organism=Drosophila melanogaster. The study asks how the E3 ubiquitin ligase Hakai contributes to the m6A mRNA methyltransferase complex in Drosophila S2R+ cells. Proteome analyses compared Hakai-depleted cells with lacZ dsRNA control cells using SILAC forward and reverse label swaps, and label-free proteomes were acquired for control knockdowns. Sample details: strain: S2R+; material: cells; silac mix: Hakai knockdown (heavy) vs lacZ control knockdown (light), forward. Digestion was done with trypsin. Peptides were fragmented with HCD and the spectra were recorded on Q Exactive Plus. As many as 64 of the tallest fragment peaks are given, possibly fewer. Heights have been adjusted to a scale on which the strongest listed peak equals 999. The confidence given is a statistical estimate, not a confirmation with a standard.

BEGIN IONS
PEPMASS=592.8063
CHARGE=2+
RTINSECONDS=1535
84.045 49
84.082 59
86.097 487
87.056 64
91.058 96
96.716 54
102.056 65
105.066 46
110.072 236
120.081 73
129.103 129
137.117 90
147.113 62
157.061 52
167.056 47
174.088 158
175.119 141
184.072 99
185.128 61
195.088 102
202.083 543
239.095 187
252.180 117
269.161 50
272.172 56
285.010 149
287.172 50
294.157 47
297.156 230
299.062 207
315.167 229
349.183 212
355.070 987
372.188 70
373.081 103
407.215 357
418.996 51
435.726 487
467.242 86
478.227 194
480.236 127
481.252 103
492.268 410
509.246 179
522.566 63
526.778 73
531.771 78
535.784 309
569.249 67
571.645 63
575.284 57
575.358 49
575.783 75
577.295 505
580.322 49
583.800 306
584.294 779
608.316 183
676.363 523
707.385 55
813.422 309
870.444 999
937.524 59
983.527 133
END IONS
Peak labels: 175.119 is y1; 349.183 is y3; 478.227 is y4; 577.295 is y5; 676.363 is y6; 813.422 is y7; 407.215 is y7++; 870.444 is y8; 435.726 is y8++; 983.527 is y9; 492.268 is y9++; 535.784 is y10++; 202.083 is b2; 315.167 is b3; 372.188 is b4; 509.246 is b5; 608.316 is b6; 707.385 is b7; 526.778 is y10-H2O++; 184.072 is b2-H2O; 297.156 is b3-H2O; 87.056 is a1; 174.088 is a2; 287.172 is a3; 481.252 is a5; 580.322 is a6; 583.800 is parent-H2O++; 584.294 is parent-NH3++; 195.088 is internal GH; 294.157 is internal GHV; 84.045 is imm E-H2O; 86.097 is imm L/I; 102.056 is imm E; 110.072 is imm H
Peptide candidates:
* NSIGHVVESSR: secure, 99%
Error: +3.0 ppm | Explained intensity: 72% | Cleavages seen: 9 of 10 | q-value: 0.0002 | Neutral mass: 1183.598 Da